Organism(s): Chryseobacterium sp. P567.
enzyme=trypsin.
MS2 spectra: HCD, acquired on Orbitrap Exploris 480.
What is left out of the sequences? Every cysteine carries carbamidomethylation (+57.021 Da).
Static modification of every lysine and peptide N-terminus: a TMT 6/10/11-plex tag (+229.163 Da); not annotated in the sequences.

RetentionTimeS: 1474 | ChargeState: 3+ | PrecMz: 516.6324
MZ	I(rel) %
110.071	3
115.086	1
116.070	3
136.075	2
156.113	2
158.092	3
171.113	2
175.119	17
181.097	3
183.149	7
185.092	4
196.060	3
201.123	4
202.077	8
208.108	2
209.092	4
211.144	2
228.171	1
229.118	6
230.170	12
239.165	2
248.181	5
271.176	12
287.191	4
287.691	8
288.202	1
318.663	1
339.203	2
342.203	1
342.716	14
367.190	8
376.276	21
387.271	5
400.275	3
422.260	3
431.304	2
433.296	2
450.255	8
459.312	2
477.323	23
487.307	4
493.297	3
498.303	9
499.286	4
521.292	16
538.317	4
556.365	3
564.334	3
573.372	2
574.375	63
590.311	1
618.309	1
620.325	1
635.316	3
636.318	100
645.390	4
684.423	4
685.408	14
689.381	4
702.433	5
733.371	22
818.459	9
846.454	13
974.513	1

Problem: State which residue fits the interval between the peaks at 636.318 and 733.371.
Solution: That is a gap of 97.053, so it matches proline (P) (residue mass 97.053).

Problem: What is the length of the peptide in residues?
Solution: Number of residues: 10.

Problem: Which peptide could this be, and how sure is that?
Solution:
1. GYADPIQPTK, probability 0.99

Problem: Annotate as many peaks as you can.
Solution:
ion	m/z
Y immonium	136.075
PI-CO internal	183.149
PI internal	211.144
tag ion	230.170
y2++	239.165
b1	287.191
y3++	287.691
PIQ internal	339.203
y4-H2O++	342.716
y1	376.276
a2	422.260
b2	450.255
y2-H2O	459.312
y2	477.323
a3	493.297
b3	521.292
y3-H2O	556.365
y3	574.375
b4-H2O	618.309
b4	636.318
y4-H2O	684.423
y4-NH3	685.408
y4	702.433
b5	733.371
a6	818.459
b6	846.454
b7	974.513

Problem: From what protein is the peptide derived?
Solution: Proline dehydrogenase (EU348_02660, A0A411DIB4, Chryseobacterium indologenes), residues 258 to 267 (other genes whose proteins hold it: 3).

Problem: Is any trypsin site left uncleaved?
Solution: The peptide contains none.

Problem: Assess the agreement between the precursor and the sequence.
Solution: Computed m/z 516.6326, giving -0.5 ppm error.

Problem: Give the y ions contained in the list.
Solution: y1, y2, y3 and y4.